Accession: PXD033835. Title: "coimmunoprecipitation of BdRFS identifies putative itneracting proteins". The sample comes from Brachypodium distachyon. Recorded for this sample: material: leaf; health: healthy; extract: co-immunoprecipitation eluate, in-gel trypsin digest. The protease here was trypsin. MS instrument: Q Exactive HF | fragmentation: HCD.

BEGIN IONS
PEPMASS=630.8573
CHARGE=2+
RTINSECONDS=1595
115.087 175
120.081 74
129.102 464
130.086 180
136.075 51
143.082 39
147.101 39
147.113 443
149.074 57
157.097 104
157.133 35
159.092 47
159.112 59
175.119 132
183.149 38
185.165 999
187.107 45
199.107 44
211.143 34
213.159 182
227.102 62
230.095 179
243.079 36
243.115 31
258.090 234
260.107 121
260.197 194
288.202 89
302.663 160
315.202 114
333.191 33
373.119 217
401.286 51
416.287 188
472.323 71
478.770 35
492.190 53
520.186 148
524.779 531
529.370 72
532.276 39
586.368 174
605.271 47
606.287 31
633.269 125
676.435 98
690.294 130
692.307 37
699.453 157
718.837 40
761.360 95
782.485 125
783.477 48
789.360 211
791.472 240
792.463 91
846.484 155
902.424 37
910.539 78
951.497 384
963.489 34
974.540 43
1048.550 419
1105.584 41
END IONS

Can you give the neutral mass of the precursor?
In daltons, 1259.700, from (m/z − 1.00728) × 2.

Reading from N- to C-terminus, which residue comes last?
Lysine [K].

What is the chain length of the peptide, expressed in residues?
The peptide has 11 residues.

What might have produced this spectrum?
* VIPC[Carbamidomethyl]DFIGVIK (prob. 0.99)

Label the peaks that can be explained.
185.165 [a2], 524.779 [y9^2], 129.102 [y1-18], 147.113 [y1], 1048.550 [y9], 951.497 [y8], 791.472 [y7], 258.090 [internal PC[Carbamidomethyl]], 373.119 [internal PC[Carbamidomethyl]D], 260.197 [y2], 416.287 [y4], 213.159 [b2], 130.086 [y1-17], 230.095 [internal PC[Carbamidomethyl]-28], 520.186 [internal PC[Carbamidomethyl]DF], 690.294 [internal PC[Carbamidomethyl]DFIG], 633.269 [internal PC[Carbamidomethyl]DFI], 676.435 [y6], 120.081 [immonium F], 529.370 [y5], 183.149 [internal IP-28], 211.143 [internal IP]
Apparently also in the isolation window: GVMQM[Oxidation]LNAIIR (2+), giving 157.097 [b2], 175.119 [y1], 288.202 [y2], 401.286 [y3], 472.323 [y4], 586.368 [y5], 699.453 [y6], 846.484 [y7], 974.540 [y8], 1105.584 [y9]